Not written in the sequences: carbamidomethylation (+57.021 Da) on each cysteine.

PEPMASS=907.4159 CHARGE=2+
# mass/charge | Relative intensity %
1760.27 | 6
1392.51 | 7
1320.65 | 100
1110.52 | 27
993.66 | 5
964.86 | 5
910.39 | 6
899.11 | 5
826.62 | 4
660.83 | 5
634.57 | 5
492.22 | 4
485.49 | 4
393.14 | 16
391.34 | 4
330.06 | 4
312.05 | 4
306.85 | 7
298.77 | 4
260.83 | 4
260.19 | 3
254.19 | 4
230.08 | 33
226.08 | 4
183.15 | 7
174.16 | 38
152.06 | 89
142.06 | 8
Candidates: {"DNYTPITVNSEEEFR": 0.90}
Mods: none
Molecular formula: C78H116N20O30
Explained intensity: 45%
Bond coverage: 5 of 14
Species: Caenorhabditis elegans
Order not fixed by the main ion series: D1-N2, P5-I6, T7-V8, N9-R15
Explained peaks:
| m/z | ion |
|---|---|
| 230.08 | b2 |
| 393.14 | b3 |
| 660.83 | y11++ |
| 910.39 | y7 |
| 1110.52 | y9 |
| 1320.65 | y11 |

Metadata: Sampled organism(s): Caenorhabditis elegans. Recorded for this sample: material: whole worm lysate, RNA bait pulldown; time: gravid adult; medium: NGM plates with E. coli HB101. Digestion of the proteins employed trypsin. Source instrument: Q Exactive. Fragment m/z values are singly charged equivalents where a charge could be assigned, and as recorded otherwise.